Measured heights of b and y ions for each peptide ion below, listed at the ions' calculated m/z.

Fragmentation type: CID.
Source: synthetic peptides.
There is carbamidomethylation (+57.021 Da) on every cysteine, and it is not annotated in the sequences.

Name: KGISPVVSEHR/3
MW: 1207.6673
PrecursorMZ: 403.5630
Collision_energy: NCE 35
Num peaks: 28
156.5926 6 y2++
175.1190 13 y1
221.1139 1 y3++
242.1499 5 b5++
264.6299 28 y4++
291.6841 3 b6++
299.2078 2 b3
312.1779 23 y2
314.1641 40 y5++
341.2183 4 b7++
363.6983 2 y6++
386.2398 19 b4
412.2247 21 y7++
441.2205 21 y3
449.2556 2 b9++
455.7407 17 y8++
483.2926 22 b5
512.2827 6 y9++
517.7851 7 b10++
528.2525 100 y4
540.7935 60 y10++
582.3610 65 b6
627.3209 47 y5
681.4294 12 b7
726.3893 2 y6
768.4614 1 b8
823.4421 3 y7
897.5040 2 b9

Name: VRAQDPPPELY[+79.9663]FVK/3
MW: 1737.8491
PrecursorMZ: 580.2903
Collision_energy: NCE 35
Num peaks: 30
246.1812 1 y2
256.1768 1 b2
285.6534 2 b5++
327.2139 1 b3
334.1797 18 b6++
375.1853 4 y5++
382.7061 65 b7++
393.2496 2 y3
431.2325 10 b8++
455.2725 6 b4
488.2330 13 y7++
495.7538 9 b9++
536.7594 84 y8++
552.2958 20 b10++
570.2994 100 b5
585.2858 16 y9++
636.2793 11 y4
642.7993 10 y10++
667.3522 47 b6
673.8107 5 b11++
742.3470 2 y12++
747.3448 5 b12++
749.3633 12 y5
764.4050 2 b7
796.8791 6 b13++
861.4577 3 b8
878.4059 3 y6
975.4587 59 y7
990.5003 2 b9
1072.5115 6 y8

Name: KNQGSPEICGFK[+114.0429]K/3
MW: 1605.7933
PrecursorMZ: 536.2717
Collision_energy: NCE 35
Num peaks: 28
243.1452 2 b2
258.1323 1 b5++
268.6632 1 y3++
297.1739 5 y4++
306.6586 1 b6++
371.2037 12 b3
377.1892 54 y5++
389.2507 13 y2
428.2252 17 b4
433.7313 49 y6++
498.2526 77 y7++
507.7373 24 b9++
515.2573 37 b5
546.7789 32 y8++
590.2950 4 y9++
593.3406 100 y4
609.7822 3 b11++
612.3100 2 b6
618.8057 7 y10++
682.8350 5 y11++
730.8512 37 b12++
739.8564 29 y12++
741.3526 71 b7
753.3712 79 y5
854.4366 33 b8
866.4553 10 y6
1014.4673 1 b9
1092.5507 1 y8

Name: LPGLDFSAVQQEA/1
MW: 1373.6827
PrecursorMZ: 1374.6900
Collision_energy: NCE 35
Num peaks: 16
475.2147 4 y4
496.2766 7 b5
574.2831 2 y5
643.3450 9 b6
645.3203 5 y6
730.3770 6 b7
732.3522 5 y7
801.4141 15 b8
879.4207 16 y8
900.4825 70 b9
994.4476 3 y9
1028.5411 49 b10
1156.5997 65 b11
1164.5531 19 y11
1261.6060 27 y12
1285.6423 100 b12

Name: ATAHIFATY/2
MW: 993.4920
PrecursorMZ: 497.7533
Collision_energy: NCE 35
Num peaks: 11
173.0921 3 b2
182.0812 52 y1
283.1288 52 y2
354.1660 9 y3
381.1881 3 b4
407.2163 14 b8++
614.3184 2 y5
641.3406 22 b6
712.3777 64 b7
813.4254 100 b8
822.4145 3 y7

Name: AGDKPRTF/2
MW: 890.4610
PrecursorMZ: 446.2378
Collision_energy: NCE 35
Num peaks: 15
129.0659 6 b2
166.0863 2 y1
244.0928 11 b3
267.1339 2 y2
313.1745 4 b6++
324.6950 27 y5++
363.6983 7 b7++
372.1878 26 b4
382.2085 14 y6++
410.7192 25 y7++
423.2350 4 y3
520.2878 100 y4
625.3416 2 b6
648.3828 8 y5
763.4097 3 y6

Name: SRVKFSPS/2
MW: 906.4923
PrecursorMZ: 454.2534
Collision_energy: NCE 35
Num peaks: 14
203.1026 100 y2
244.1404 6 b2
283.1526 1 y5++
290.1347 26 y3
343.2088 6 b3
353.2057 10 b6++
401.7321 45 b7++
410.7374 38 y7++
437.2031 25 y4
471.3038 31 b4
565.2980 4 y5
618.3722 40 b5
664.3665 12 y6
705.4042 84 b6

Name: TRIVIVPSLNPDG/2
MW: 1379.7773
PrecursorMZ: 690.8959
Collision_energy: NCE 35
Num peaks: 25
258.1561 1 b2
288.1190 36 y3
341.7342 2 b6++
371.2401 5 b3
390.2605 2 b7++
402.1619 14 y4
470.3085 9 b4
490.3186 3 b9++
515.2460 3 y5
547.3400 12 b10++
583.3926 51 b5
595.8664 13 b11++
602.2780 5 y6
640.3721 2 y12++
653.3799 15 b12++
682.4610 100 b6
699.3308 97 y7
779.5138 5 b7
798.3992 46 y8
866.5458 5 b8
911.4833 8 y9
979.6299 27 b9
1010.5517 2 y10
1093.6729 84 b10
1123.6357 2 y11

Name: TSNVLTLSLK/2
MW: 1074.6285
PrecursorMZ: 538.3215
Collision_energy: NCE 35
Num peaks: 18
189.0870 9 b2
260.1969 3 y2
303.1299 10 b3
347.2289 16 y3
402.1983 42 b4
444.2816 7 y8++
460.3130 11 y4
487.7977 3 y9++
515.2824 17 b5
561.3607 37 y5
616.3301 4 b6
674.4447 100 y6
729.4141 6 b7
773.5131 20 y7
816.4462 2 b8
887.5560 53 y8
929.5302 1 b9
974.5881 3 y9